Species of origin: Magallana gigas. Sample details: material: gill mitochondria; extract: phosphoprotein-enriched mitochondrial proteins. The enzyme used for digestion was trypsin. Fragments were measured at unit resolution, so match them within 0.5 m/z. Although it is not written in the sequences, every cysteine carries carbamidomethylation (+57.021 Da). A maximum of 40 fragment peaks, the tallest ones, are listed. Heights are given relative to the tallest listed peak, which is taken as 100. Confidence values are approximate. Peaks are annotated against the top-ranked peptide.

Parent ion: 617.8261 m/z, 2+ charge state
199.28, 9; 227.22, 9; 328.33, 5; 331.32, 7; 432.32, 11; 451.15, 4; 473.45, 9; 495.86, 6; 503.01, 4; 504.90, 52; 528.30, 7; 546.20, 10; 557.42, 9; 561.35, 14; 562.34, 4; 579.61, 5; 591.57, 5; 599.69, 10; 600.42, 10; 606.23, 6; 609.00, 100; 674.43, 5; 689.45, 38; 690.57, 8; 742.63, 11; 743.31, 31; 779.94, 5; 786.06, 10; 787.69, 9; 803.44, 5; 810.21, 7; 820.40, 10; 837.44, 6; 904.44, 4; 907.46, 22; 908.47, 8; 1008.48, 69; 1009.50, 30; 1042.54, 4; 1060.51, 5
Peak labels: 331.32 [y3 +GVR], 432.32 [y4 +T], 561.35 [y5 +E], 689.45 [y6 +Q], 820.40 [y7 +M], 907.46 [y8 +S], 1008.48 [y9 +T], 504.90 [y9²⁺], 227.22 [b2 +LI], 328.33 [b3 +T], 546.20 [b5 +SM], 674.43 [b6 +Q], 904.44 [b8 +ET], 1060.51 [b10 +GV], 495.86 [y9-H2O²⁺], 528.30 [b5-H2O], 1042.54 [b10-H2O], 199.28 [a2], 609.00 [parent-H2O²⁺], 562.34 [y5 iso1], 690.57 [y6 iso1], 908.47 [y8 iso1], 1009.50 [y9 iso1]
Leading candidate: LITSMQETGVR
P(correct): 99%
Modified residues: none; Molecular formula: C51H91N15O18S; Monoisotopic mass: 1233.6387 Da; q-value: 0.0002; Precursor neutral mass: 1233.638 Da